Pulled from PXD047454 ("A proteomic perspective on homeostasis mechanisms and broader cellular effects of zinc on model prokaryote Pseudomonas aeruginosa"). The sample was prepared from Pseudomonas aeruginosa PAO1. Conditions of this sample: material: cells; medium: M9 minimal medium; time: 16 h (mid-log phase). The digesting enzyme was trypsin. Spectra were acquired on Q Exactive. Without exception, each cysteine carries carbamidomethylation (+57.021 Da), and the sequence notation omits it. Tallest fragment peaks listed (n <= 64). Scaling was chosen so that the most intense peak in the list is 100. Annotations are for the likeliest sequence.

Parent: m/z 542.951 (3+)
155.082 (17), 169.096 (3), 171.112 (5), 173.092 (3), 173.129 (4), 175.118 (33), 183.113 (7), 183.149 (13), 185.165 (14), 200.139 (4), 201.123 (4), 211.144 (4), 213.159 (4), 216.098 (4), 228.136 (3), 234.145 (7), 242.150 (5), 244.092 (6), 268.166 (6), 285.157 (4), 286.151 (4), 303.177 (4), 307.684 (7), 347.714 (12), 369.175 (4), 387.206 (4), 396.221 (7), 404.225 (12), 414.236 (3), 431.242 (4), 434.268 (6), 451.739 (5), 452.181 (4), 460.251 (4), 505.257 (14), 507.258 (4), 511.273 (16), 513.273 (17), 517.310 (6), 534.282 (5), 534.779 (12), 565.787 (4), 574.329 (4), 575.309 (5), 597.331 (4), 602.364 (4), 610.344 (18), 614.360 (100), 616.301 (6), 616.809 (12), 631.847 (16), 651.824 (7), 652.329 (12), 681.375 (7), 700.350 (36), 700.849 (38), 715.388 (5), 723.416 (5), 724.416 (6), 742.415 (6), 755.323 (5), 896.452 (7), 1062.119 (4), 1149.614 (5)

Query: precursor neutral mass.
1625.831 Da. Working: subtract the proton mass 1.00728 from the m/z, then multiply by 3.

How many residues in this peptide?
Number of residues: 15.

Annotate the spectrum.
175.118,y1
303.177,y2
404.225,y3
517.310,y4
614.360,y5
307.684,y5^2
742.415,y6
171.112,b2
285.157,b3
286.151,y2-NH3
597.331,y5-NH3
724.416,y6-H2O
755.323,b8-NH3
414.236,internal TALQ

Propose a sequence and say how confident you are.
GLNEGETALQPLTQR
Probability: 0.99

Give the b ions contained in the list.
b2 and b3.